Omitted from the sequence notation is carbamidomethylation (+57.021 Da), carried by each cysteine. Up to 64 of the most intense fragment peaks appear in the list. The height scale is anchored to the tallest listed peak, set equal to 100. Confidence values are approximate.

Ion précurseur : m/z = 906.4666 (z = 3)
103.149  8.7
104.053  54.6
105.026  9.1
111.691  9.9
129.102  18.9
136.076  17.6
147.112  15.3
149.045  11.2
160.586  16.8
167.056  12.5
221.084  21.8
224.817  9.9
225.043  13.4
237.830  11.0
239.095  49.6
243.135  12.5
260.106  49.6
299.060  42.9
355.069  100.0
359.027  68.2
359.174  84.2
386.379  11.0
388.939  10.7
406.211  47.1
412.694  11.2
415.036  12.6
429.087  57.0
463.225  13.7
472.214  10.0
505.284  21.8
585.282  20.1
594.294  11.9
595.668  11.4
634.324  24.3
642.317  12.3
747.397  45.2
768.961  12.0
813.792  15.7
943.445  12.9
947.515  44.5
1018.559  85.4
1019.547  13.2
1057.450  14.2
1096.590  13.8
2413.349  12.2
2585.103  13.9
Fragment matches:
mz,ion
147.112,y1 +K
406.211,y3 +MQ
505.284,y4 +V
634.324,y5 +E
747.397,y6 +L
947.515,y8 +SI
1018.559,y9 +A
260.106,b2 +QM
359.174,b3 +V
943.445,b9
129.102,y1-H2O
1057.450,b10-NH3
243.135,int. LE
104.053,M immonium
Proposed peptide: QMVPASITDMLLEGNVASILEVMQK
ID confidence: 0.90
Not ruled out: -
Chemical formula: C117H201N29O38S3 | Mass error: -2.6 ppm | Explained intensity: 44% | Protein match: Serine/threonine kinase-like domain-containing protein STKLD1 (STKLD1, Q8NE28) | Protein positions: 313-337

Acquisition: The material is from Homo sapiens. Recorded for this sample: material: ejaculated spermatozoa. The digesting enzyme was trypsin. The fragments were produced by HCD.